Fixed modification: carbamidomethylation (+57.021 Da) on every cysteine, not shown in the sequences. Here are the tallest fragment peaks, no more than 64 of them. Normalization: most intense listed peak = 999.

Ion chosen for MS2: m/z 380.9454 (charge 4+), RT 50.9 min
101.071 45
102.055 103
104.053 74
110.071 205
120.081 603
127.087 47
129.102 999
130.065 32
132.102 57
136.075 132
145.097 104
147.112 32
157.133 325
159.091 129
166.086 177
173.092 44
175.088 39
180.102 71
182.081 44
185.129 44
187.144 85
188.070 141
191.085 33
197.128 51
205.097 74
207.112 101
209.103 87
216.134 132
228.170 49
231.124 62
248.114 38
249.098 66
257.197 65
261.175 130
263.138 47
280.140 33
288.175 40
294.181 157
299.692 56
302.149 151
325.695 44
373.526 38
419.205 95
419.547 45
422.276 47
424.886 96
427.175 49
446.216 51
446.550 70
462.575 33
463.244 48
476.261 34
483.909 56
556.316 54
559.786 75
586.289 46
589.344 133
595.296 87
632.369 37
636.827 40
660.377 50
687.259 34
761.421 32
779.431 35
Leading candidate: ALM(ox)AHAMEEVKKF [0.80]; else ALMAHAM(ox)EEVKKF [0.20]
Protein: KH domain-containing, RNA-binding, signal transduction-associated protein 1 (KHDRBS1, Q07666); Protein positions: 242-254; Taxon: Homo sapiens
What each peak is under the best match:
y1	166.086
y2	294.181
y3	422.276
y4^2	261.175
y5^2	325.695
y6	779.431
y9^2	559.786
y9^3	373.526
y10^2	595.296
y11^3	446.216
y12^3	483.909
b2	185.129
y5-H2O	632.369
y6-H2O	761.421
b5-CH4SO	476.261
a2	157.133
internal AHA	280.140
internal M(ox)AHA	427.175
E immonium	102.055
M immonium	104.053
H immonium	110.071
F immonium	120.081
y11^3 M+1	446.550

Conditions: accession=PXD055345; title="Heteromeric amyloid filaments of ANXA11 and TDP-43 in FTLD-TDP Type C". Sample organism: Homo sapiens. Conditions of this sample: material: prefrontal cortex, sarkosyl-insoluble filament extract; clinical group: FTLD-TDP type C; extract: sarkosyl-insoluble, chymotrypsin digest; fraction: 4. The protease here was chymotrypsin. Precursors were fragmented using HCD; instrument: Q Exactive Plus.